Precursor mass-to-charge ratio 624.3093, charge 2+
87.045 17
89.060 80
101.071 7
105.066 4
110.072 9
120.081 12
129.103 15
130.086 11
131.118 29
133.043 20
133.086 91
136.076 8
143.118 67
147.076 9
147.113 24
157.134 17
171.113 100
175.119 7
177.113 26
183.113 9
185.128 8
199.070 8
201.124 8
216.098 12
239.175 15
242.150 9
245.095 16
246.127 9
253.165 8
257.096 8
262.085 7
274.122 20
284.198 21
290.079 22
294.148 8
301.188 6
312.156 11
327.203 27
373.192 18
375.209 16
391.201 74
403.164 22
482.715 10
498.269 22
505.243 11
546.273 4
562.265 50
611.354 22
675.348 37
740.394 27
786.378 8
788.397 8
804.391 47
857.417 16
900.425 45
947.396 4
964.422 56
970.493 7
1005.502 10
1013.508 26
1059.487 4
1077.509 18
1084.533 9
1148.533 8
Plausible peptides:
1. VALC[+57.0215]ELGNPM[+15.9949]K (confident)
Modifications: carbamidomethylation on C4 and oxidation on M10
Formula: C52H90N14O17S2
Theoretical neutral mass: 1246.6050 Da
Mass error: -0.7 ppm
Bonds covered: 10 of 10
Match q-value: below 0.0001
What each peak is: y1+ (147.113) | y2+ (294.148) | y3+ (391.201) | y4+ (505.243) | y5+ (562.265) | y6+ (675.348) | y7+ (804.391) | y8+ (964.422) | y8++ (482.715) | y9+ (1077.509) | y10+ (1148.533) | b2+ (171.113) | b3+ (284.198) | b8+ (857.417) | y1-H2O+ (129.103) | y1-NH3+ (130.086) | y3-CH4SO+ (327.203) | y3-H2O+ (373.192) | y5-CH4SO+ (498.269) | y6-CH4SO+ (611.354) | y7-CH4SO+ (740.394) | y7-H2O+ (786.378) | y8-CH4SO+ (900.425) | y8-NH3+ (947.396) | y9-CH4SO+ (1013.508) | y9-H2O+ (1059.487) | a2+ (143.118) | AL-CO internal (157.134) | AL internal (185.128) | PM[+15.9949] internal (245.095) | LC[+57.0215]-CO internal (246.127) | C[+57.0215]E-CO internal (262.085) | LC[+57.0215] internal (274.122) | C[+57.0215]E internal (290.079) | LC[+57.0215]E internal (403.164) | Imm-C(cam) (133.043)

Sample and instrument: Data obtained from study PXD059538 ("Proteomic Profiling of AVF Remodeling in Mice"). The sample under study is from Mus musculus. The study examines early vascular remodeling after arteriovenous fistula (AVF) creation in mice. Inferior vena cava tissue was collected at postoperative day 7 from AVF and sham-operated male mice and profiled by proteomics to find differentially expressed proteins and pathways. Sample details: material: inferior vena cava tissue; time: postoperative day 7. Proteolysis: trypsin. Analysis was carried out on Q Exactive HF.